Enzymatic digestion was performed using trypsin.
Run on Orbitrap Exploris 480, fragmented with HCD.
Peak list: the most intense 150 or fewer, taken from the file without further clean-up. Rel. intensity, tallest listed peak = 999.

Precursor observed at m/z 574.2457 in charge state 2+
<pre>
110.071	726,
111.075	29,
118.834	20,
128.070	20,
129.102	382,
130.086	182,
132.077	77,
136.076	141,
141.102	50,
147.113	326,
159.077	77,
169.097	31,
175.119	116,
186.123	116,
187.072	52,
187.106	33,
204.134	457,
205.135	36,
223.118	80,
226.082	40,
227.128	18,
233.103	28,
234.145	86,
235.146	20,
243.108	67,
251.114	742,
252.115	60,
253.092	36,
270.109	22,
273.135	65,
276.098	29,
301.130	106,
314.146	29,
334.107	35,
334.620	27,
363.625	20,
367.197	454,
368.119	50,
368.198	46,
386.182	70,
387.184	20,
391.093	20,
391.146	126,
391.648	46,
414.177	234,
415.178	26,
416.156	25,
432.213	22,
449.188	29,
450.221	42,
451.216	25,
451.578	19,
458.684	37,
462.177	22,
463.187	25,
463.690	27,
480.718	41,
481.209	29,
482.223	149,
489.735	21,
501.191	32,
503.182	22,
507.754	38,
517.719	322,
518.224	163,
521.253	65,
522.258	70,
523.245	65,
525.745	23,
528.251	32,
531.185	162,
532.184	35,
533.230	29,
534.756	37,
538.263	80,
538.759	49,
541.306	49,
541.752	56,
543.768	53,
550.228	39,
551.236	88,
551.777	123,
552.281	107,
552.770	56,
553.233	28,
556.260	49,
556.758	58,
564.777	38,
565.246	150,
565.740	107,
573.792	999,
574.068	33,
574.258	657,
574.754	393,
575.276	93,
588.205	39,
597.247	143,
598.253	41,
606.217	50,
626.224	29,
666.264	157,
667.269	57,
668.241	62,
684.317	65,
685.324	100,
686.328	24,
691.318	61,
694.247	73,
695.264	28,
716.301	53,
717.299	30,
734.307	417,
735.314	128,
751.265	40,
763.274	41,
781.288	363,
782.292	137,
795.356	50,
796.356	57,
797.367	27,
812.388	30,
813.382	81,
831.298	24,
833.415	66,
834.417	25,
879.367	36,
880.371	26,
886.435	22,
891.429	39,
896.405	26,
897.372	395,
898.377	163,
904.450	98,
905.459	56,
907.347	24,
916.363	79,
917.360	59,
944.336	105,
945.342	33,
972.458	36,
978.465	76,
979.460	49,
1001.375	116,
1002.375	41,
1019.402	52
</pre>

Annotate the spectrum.
147.113  y1
204.134  y2
367.197  y3
482.223  y4
597.247  y5
734.307  y6
897.372  y7
449.188  y7^2
517.719  y8^2
251.114  b2
414.177  b3
551.236  b4
666.264  b5
781.288  b6
391.146  b6^2
1001.375  b8
501.191  b8^2
129.102  y1-18
130.086  y1-17
186.123  y2-18
187.106  y2-17
716.301  y6-18
879.367  y7-18
233.103  b2-18
533.230  b4-18
763.274  b6-18
223.118  a2
386.182  a3
253.092  internal HD
273.135  internal HY-28
301.130  internal HY
368.119  internal HDD
416.156  internal YHD
531.185  internal YHDD
110.071  Imm-H
136.076  Imm-Y
111.075  Imm-H M+1
252.115  b2 M+1
368.198  y3 M+1
387.184  a3 M+1
391.648  b6^2 M+1
415.178  b3 M+1
518.224  y8^2 M+1
532.184  internal YHDD M+1
598.253  y5 M+1
667.269  b5 M+1
717.299  y6-18 M+1
735.314  y6 M+1
782.292  b6 M+1
880.371  y7-18 M+1
898.377  y7 M+1
1002.375  b8 M+1

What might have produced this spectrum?
  (ac)-AHYHDDYGK (confidence 99%)
Likely also present: DAM(ox)QYASESK, charge 2, m/z 573.24; its peaks: b2 187.072, y2 234.145, b3 334.107, y4 450.221, y5 521.253, y6 684.317